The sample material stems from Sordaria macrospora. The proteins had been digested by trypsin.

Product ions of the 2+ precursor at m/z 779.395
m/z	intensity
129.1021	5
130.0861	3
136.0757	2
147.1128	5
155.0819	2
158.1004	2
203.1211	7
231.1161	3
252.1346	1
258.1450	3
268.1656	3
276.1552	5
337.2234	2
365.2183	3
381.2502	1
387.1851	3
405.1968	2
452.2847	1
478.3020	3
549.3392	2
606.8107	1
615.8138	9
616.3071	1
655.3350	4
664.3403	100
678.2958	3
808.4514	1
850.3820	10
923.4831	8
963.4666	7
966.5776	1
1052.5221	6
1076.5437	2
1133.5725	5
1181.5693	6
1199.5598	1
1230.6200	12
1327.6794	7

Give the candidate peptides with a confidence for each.
MVPPGLLATGTDEEK
Posterior probability: 99%
Alternatives: none

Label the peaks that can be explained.
y1 147.1128
y2 276.1552
y3 405.1968
y6 678.2958
y8 850.3820
y9 963.4666
y10 1076.5437
y11 1133.5725
y12 1230.6200
y12(2+) 615.8138
y13 1327.6794
y13(2+) 664.3403
b2 231.1161
y1-18 129.1021
y1-17 130.0861
y2-18 258.1450
y3-18 387.1851
y12-18(2+) 606.8107
y13-18(2+) 655.3350
a2 203.1211
int(PG) 155.0819
int(PPG) 252.1346
int(PGL) 268.1656
int(PPGL) 365.2183
int(PGLL) 381.2502
int(PGLLA) 452.2847
int(PPGLL) 478.3020
int(PPGLLA) 549.3392

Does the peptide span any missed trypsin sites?
Zero missed sites.

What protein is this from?
Curved DNA-binding protein (SMACR_01860, A0A8S8ZYR5), residues 163 to 177.

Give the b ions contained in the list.
b2.